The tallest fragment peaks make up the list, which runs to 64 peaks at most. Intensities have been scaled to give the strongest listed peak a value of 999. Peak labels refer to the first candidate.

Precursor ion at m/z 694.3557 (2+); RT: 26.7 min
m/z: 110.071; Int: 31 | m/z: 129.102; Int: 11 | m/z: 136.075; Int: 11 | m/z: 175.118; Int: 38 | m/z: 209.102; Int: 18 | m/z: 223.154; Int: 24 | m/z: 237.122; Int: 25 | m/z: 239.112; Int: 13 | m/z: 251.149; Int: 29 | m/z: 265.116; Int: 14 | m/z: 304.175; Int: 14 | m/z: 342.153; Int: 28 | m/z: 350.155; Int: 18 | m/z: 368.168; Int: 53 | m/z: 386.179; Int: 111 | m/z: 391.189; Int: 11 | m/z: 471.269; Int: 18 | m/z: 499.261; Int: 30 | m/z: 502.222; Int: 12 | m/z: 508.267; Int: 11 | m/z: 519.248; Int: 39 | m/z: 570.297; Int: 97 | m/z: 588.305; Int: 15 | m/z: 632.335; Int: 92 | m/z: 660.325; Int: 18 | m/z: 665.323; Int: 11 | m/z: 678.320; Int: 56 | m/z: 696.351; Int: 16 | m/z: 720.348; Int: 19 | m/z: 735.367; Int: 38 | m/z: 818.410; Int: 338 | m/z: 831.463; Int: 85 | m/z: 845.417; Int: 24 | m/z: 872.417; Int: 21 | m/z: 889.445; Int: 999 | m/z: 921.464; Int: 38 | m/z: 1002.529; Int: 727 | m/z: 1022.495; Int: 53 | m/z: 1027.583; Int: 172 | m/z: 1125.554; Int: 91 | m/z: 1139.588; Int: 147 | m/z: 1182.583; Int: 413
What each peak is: {"175.118": "y1 +R", "391.189": "y3 +TD", "519.248": "y4 +Q", "632.335": "y5 +I", "818.410": "y6 +W", "889.445": "y7 +A", "1002.529": "y8 +L", "1139.588": "y9 +H", "386.179": "b3 +FTH", "499.261": "b4 +L", "570.297": "b5 +A", "502.222": "y4-NH3", "872.417": "y7-NH3", "368.168": "b3-H2O", "471.269": "a4", "223.154": "int. HL-CO", "239.112": "int. TH", "251.149": "int. HL", "110.071": "H immonium"}
Sequence: FTHLAWIQTDR, high
Modified residues: none
Elemental formula: C64H94N18O17
Mass error: -5.5 ppm
Cleavages seen: 8 of 10

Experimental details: organism=Polytomella sp. SAG 198.80. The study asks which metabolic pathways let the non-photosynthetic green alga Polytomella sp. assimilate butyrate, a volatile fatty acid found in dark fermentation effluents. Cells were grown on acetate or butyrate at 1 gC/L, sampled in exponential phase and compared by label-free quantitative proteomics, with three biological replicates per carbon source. Recorded for this sample: strain: SAG 198.80; material: cells; medium: HAP medium with acetate (1 gC/L); time: exponential growth phase. Protein cleavage by trypsin. MS instrument: Q Exactive HF.